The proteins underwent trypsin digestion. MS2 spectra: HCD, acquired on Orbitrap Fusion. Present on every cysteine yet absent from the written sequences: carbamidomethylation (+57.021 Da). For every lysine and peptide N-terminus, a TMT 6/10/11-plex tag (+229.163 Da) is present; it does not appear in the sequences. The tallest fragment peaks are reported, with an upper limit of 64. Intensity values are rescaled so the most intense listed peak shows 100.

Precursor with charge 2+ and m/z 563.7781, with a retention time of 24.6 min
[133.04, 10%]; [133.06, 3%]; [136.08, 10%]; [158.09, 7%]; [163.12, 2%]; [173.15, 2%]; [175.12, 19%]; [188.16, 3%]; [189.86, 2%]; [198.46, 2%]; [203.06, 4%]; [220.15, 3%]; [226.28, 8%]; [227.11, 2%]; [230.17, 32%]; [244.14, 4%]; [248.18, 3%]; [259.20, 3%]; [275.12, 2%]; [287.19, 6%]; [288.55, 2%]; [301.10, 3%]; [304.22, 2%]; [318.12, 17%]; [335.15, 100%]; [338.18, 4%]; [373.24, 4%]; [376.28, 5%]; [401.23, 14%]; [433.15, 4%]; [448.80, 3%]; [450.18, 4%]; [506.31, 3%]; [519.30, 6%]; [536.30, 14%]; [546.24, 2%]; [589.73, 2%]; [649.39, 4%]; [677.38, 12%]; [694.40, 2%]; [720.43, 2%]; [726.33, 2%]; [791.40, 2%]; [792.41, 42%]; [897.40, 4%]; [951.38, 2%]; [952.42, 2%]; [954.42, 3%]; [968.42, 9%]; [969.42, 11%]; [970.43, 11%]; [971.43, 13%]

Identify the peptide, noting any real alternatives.
GNYLDCR
Match confidence: 0.95

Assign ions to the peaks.
- y1, 175.12
- y2, 335.15
- y3, 450.18
- y5, 726.33
- b1, 287.19
- b2, 401.23
- b4, 677.38
- b5, 792.41
- y1-NH3, 158.09
- y2-NH3, 318.12
- y3-NH3, 433.15
- a1, 259.20
- a2, 373.24
- a3, 536.30
- a4, 649.39
- C(cam) immonium, 133.04
- Y immonium, 136.08
- whole tag, 230.17

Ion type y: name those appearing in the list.
y1, y2, y3 and y5.

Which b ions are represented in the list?
b1, b2, b4 and b5.